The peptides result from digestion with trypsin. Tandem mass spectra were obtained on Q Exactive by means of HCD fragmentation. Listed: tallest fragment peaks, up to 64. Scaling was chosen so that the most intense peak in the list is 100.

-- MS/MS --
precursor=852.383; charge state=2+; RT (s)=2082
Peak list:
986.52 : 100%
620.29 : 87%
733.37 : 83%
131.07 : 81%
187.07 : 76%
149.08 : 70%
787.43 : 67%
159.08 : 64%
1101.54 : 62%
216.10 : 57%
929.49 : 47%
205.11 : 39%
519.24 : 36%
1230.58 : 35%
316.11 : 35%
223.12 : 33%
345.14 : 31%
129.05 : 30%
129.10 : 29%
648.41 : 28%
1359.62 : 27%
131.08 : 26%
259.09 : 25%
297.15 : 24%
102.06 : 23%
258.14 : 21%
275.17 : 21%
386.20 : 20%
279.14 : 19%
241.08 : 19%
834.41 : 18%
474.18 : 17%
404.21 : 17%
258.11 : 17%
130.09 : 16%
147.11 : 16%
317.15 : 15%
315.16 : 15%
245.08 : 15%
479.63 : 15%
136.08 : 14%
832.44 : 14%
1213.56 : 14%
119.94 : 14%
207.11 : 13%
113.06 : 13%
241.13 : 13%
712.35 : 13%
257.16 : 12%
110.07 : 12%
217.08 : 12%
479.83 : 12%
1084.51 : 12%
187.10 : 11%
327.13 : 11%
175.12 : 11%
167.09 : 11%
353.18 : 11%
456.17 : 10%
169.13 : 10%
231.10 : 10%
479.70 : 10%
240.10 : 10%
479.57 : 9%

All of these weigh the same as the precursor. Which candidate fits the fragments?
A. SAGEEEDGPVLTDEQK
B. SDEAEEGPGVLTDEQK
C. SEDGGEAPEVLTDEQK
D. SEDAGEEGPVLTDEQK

A fits best. Count of matched b and y ions: 16 for A, 8 for B, 8 for C and 10 for D.

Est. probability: 0.99
Fragment ions:
m/z 102.06: Imm-E
m/z 129.10: y1-18
m/z 130.09: y1-17
m/z 131.08: a2
m/z 147.11: y1
m/z 159.08: b2
m/z 187.07: internal-GE
m/z 216.10: b3
m/z 217.08: internal-TD
m/z 231.10: internal-EE-28
m/z 240.10: internal-EQ-18
m/z 241.08: internal-EE-18
m/z 245.08: internal-ED
m/z 257.16: y2-18
m/z 258.11: internal-EQ
m/z 258.14: y2-17
m/z 259.09: internal-EE
m/z 275.17: y2
m/z 316.11: internal-GEE
m/z 317.15: a4
m/z 327.13: b4-18
m/z 345.14: b4
m/z 386.20: y3-18
m/z 404.21: y3
m/z 456.17: b5-18
m/z 474.18: b5
m/z 519.24: y4
m/z 620.29: y5
m/z 733.37: y6
m/z 832.44: y7
m/z 929.49: y8
m/z 986.52: y9
m/z 1084.51: y10-17
m/z 1101.54: y10
m/z 1213.56: y11-17
m/z 1230.58: y11
m/z 1359.62: y12